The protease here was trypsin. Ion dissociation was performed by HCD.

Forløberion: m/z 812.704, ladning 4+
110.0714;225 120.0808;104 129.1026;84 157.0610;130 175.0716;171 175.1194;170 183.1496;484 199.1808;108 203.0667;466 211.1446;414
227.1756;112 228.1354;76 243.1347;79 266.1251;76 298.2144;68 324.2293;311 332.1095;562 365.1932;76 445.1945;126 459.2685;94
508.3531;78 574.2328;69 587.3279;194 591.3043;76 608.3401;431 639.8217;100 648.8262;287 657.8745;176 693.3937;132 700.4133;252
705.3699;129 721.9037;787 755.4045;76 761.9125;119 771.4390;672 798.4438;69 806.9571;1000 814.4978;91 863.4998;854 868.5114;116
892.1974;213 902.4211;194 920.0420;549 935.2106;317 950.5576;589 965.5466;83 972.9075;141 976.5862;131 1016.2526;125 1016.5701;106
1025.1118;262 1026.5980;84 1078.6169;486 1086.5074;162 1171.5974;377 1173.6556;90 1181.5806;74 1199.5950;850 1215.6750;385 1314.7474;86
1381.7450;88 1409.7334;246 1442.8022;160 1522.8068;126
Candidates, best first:
1. SDELEATRPSIPILLAVGAVHQHLIQNGLR | 0.99
Formula: C143H239N43O43
Cleavages seen: 23 of 29
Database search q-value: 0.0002
Observed mass: 3246.787 Da
Order not fixed by the main ion series: S1-D2, T7-R8, P9-S10, H23-L24, N27-L29
Fragment ions: 110.0714 (H immonium), 175.0716 (a2+), 175.1194 (y1+), 183.1496 (IP-CO internal), 199.1808 (IL-CO internal), 203.0667 (b2+), 211.1446 (IP internal), 227.1756 (IL internal), 228.1354 (AVG internal), 243.1347 (EL internal), 266.1251 (HQ internal), 298.2144 (LLA internal), 324.2293 (IPI internal), 332.1095 (b3+), 365.1932 (VHQ internal), 445.1945 (b4+), 459.2685 (y4+), 508.3531 (PILLA internal), 574.2328 (b5+), 587.3279 (y5+), 608.3401 (y10++), 639.8217 (b12-H2O++), 648.8262 (b12++), 657.8745 (y11++), 693.3937 (y12++), 700.4133 (y6+), 705.3699 (b13++), 721.9037 (y13++), 761.9125 (b14++), 771.4390 (y14++), 798.4438 (y15-NH3++), 806.9571 (y15++), 863.4998 (y16++), 868.5114 (y24+++), 892.1974 (y25+++), 902.4211 (b8+), 920.0420 (y17++), 935.2106 (y26+++), 950.5576 (y8+), 972.9075 (y27+++), 976.5862 (y18++), 1025.1118 (y19++), 1078.6169 (y9+), 1086.5074 (b10+), 1171.5974 (a11+), 1181.5806 (b11-H2O+), 1199.5950 (b11+), 1215.6750 (y10+), 1314.7474 (y11+), 1381.7450 (a13+), 1409.7334 (b13+), 1442.8022 (y13+), 1522.8068 (b14+)